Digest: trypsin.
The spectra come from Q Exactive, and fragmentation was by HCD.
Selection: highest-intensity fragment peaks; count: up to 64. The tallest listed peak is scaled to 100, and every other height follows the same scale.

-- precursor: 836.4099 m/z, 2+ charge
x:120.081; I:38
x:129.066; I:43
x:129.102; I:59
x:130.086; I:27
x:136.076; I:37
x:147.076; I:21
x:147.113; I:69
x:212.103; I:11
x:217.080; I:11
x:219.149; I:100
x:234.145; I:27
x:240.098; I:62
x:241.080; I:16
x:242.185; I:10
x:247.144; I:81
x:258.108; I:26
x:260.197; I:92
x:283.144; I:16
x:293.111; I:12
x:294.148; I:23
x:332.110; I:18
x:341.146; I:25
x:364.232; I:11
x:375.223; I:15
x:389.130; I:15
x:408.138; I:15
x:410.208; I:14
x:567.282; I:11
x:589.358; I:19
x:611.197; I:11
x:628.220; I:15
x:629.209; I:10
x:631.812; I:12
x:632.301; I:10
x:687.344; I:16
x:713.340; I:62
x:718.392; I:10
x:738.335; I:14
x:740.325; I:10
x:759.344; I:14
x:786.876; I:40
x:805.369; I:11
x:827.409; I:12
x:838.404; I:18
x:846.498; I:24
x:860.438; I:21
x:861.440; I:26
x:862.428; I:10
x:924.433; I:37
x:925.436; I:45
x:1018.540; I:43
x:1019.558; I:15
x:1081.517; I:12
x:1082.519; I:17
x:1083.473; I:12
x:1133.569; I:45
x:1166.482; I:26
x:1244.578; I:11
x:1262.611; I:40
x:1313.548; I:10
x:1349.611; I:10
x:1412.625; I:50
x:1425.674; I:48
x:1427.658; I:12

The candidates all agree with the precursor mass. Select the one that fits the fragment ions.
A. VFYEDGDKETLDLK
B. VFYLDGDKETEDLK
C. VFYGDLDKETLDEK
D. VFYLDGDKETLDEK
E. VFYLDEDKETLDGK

A (VFYEDGDKETLDLK). b and y ions that find a matching peak: 18 for A, 11 for B, 8 for C, 8 for D and 8 for E.

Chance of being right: 0.99
Marked peaks: 120.081 is imm F | 129.102 is y_1-H2O | 130.086 is y_1-NH3 | 136.076 is imm Y | 147.113 is y_1 | 219.149 is a_2 | 242.185 is y_2-H2O | 247.144 is b_2 | 260.197 is y_2 | 293.111 is YE internal | 375.223 is y_3 | 408.138 is YED internal | 410.208 is b_3 | 567.282 is y_10++ | 589.358 is y_5 | 631.812 is y_11++ | 713.340 is y_12++ | 718.392 is y_6 | 786.876 is y_13++ | 827.409 is parent-H2O++ | 846.498 is y_7 | 1018.540 is y_9 | 1083.473 is b_9 | 1133.569 is y_10 | 1262.611 is y_11 | 1412.625 is b_12 | 1425.674 is y_12